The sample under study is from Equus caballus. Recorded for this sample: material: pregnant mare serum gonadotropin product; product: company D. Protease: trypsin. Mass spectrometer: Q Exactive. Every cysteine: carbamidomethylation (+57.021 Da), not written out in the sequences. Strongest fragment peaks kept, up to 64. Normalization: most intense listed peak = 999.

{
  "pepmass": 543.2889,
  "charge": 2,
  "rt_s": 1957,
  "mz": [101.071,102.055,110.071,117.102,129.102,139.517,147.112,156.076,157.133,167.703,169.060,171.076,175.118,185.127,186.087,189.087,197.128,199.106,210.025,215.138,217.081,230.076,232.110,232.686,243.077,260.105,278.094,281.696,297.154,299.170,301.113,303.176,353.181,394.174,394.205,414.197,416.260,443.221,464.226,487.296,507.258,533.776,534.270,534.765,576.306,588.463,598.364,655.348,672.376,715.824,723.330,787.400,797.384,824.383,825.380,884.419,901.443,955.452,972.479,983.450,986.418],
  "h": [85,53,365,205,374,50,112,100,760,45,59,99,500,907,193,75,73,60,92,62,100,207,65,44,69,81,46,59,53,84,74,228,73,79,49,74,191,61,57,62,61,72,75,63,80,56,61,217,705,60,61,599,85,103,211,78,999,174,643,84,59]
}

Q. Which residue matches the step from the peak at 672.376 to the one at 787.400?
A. Observed difference: 115.024. Matching residue: aspartate (D). Residue mass: 115.027.

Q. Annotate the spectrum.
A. 175.118 (y1 +R) | 303.176 (y2 +Q) | 416.260 (y3 +L) | 487.296 (y4 +A) | 672.376 (y6 +QG) | 787.400 (y7 +D) | 394.205 (y7 2+) | 901.443 (y8 +N) | 972.479 (y9 +A) | 185.127 (b2 +IA) | 299.170 (b3 +N) | 414.197 (b4 +D) | 655.348 (y6-NH3) | 884.419 (y8-NH3) | 955.452 (y9-NH3) | 157.133 (a2) | 186.087 (AN internal) | 230.076 (ND internal) | 301.113 (AND internal) | 101.071 (immonium Q)

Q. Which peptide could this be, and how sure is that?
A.
1) IANDQGALQR [almost certain]

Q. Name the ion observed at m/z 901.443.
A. The m/z 901.443 peak is y8, meaning the last 8 residues (NDQGALQR), charge 1+.

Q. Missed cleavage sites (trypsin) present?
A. The peptide contains none.

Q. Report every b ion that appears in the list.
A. b2, b3 and b4.

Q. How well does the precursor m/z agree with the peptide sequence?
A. Calc. m/z 543.2885, error +0.7 ppm.